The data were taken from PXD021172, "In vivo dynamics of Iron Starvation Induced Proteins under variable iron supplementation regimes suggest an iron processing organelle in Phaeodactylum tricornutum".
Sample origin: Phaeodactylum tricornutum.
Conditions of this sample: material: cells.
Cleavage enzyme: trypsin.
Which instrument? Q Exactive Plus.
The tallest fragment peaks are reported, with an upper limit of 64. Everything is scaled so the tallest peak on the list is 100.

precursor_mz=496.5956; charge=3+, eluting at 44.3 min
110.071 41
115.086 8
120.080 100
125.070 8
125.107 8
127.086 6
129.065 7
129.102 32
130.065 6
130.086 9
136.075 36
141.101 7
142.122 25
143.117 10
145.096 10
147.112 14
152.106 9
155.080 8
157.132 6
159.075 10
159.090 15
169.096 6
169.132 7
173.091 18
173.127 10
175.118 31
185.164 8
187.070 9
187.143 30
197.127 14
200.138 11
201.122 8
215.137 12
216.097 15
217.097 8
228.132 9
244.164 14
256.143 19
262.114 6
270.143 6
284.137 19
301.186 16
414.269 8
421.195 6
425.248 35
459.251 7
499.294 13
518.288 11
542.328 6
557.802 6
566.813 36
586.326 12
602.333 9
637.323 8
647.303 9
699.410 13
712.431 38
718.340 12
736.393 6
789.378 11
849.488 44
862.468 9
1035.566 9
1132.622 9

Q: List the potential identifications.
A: FNLNHYISPNLR (99%)

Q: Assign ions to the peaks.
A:
* 120.08 = immonium F
* 110.07 = immonium H
* 136.08 = immonium Y
* 175.12 = y1+
* 699.41 = y6+
* 499.29 = y4+
* 586.33 = y5+
* 862.47 = y7+
* 262.11 = b2+
Probably co-isolated: LTAAPWHGIQLGPK, 3+, precursor 496.95. Ions: y1+ 147.11, b2+ 215.14, y2+ 244.16, y3+ 301.19, y4+ 414.27, y5+ 542.33, y7+ 712.43, y8+ 849.49, y9+ 1035.57, y10+ 1132.62